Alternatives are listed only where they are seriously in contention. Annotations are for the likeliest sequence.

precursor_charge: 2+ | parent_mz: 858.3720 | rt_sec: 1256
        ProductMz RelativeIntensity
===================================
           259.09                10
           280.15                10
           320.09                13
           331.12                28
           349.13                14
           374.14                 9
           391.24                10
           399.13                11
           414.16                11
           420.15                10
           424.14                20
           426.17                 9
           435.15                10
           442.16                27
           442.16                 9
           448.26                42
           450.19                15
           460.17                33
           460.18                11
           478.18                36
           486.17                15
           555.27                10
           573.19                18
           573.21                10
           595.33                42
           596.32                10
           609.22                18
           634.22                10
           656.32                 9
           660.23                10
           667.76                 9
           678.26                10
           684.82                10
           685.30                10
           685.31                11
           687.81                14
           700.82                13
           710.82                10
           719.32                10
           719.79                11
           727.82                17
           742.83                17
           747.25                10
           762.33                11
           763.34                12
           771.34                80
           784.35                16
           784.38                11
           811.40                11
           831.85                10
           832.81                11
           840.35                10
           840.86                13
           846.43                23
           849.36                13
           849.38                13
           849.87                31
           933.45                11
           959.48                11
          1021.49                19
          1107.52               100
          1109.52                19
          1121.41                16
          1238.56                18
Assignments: b4-H2O at 331.12, b4 at 349.13, y3 at 391.24, internal-SSEM at 435.15, y4 at 448.26, b5-H2O at 460.17, b5 at 478.18, y5 at 595.33, b6 at 609.22, y14-NH3²⁺ at 719.32, b15²⁺ at 719.79, y14²⁺ at 727.82, y15-H2O²⁺ at 762.33, y15²⁺ at 771.34, y8 at 846.43, p-H2O²⁺ at 849.36, p-NH3²⁺ at 849.87, y9 at 933.45, y11 at 1107.52, b12 at 1121.41, y12 at 1238.56
Proposed peptides:
1) SSSSEMSSSGGHFGLKM (near certain, 99%)
PTMs: none; Chemical formula: C69H110N20O27S2; Monoisotopic mass: 1714.7291 Da; Precursor error: +0.2 ppm; Share of listed intensity explained: 52%; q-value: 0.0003; Source protein: Seminal vesicle secretory protein 5 (Svs5, P30933); Neutral mass: 1714.729 Da

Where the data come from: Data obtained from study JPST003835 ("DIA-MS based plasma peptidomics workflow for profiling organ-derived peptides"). The biological source of the sample is Mus musculus. Sample conditions: material: muscle; extract: endogenous peptide extract. These are peptides measured without any protease digest. Instrument: timsTOF HT.